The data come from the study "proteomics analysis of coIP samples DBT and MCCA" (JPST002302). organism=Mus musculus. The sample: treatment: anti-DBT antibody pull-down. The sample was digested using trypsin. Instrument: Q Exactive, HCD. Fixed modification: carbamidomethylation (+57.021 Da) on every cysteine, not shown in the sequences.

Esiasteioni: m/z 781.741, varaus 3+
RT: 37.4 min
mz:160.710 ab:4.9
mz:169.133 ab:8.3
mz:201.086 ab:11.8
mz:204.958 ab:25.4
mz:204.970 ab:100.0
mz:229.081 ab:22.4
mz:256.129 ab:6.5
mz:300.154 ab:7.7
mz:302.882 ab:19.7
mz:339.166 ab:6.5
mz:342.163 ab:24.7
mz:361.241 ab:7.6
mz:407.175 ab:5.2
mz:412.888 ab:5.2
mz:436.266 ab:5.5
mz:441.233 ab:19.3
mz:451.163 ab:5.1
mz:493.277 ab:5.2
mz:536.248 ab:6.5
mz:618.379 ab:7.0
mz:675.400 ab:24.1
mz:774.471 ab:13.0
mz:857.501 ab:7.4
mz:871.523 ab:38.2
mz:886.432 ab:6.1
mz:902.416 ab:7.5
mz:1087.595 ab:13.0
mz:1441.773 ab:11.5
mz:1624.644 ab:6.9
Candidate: (ac)-ADIVMTQTPASVSEPVGGTVTIK
Estimated confidence: 90%
Elemental formula: C101H171N25O36S; Theoretical neutral mass: 2342.2039 Da; Bonds covered: 10 of 22; Neutral mass: 2342.201 Da; Stretches of unproven order: A1-D2, M5-T8, P9-V12, S13-E14, G18-V20, T21-K23
Labelled peaks: 361.241 -> y3, 618.379 -> y6, 675.400 -> y7, 774.471 -> y8, 871.523 -> y9, 436.266 -> y9++, 1087.595 -> y11, 1441.773 -> y15, 229.081 -> b2, 342.163 -> b3, 441.233 -> b4, 902.416 -> b8, 201.086 -> a2, 256.129 -> internal PAS